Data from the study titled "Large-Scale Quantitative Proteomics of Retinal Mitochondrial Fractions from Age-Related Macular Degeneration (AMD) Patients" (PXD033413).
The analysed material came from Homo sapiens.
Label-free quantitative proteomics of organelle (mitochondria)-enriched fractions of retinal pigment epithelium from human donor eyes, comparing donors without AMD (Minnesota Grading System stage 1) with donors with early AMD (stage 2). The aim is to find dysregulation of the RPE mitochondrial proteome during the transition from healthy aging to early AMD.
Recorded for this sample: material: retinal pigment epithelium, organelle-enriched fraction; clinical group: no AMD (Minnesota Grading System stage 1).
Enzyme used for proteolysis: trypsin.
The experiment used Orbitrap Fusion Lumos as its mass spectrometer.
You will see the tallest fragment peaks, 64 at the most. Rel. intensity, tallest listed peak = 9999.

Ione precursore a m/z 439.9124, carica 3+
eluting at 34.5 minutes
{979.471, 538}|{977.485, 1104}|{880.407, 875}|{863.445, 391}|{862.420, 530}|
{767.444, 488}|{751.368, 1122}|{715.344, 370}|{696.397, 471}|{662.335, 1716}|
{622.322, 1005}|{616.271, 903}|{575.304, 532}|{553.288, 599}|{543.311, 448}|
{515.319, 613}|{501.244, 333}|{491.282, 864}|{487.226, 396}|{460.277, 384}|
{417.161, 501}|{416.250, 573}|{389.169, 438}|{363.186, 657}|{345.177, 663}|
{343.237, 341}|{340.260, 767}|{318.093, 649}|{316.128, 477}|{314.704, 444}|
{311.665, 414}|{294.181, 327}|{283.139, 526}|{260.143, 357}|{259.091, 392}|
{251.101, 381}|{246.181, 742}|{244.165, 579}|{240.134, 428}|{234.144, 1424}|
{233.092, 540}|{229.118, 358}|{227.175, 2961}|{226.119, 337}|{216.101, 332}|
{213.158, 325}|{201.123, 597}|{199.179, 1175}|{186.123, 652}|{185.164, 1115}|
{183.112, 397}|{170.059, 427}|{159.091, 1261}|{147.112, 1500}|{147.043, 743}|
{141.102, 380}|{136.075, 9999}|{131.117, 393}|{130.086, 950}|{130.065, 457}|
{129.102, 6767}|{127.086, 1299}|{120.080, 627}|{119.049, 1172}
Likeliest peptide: IVKDSLSDDVVK
Match probability: 0.99
Other possibilities: none
Formula: C57H100N14O21
Calculated mass: 1316.7187 Da
Precursor error: -2.6 ppm
Intensity explained: 28%
Bonds covered: 8 of 11
Organism: Homo sapiens
Order not shown by the fragments: I1-V2, D4-S5, D9-V10
Ion assignments: y1-H2O+ 129.102; y6+ 662.335; y1+ 147.112; a2+ 185.164; y9+ 977.485; y1-NH3+ 130.086; y2+ 246.181; a5+ 515.319; y10++ 553.288; y5+ 575.304; b5+ 543.311; y4+ 460.277; b2+ 213.158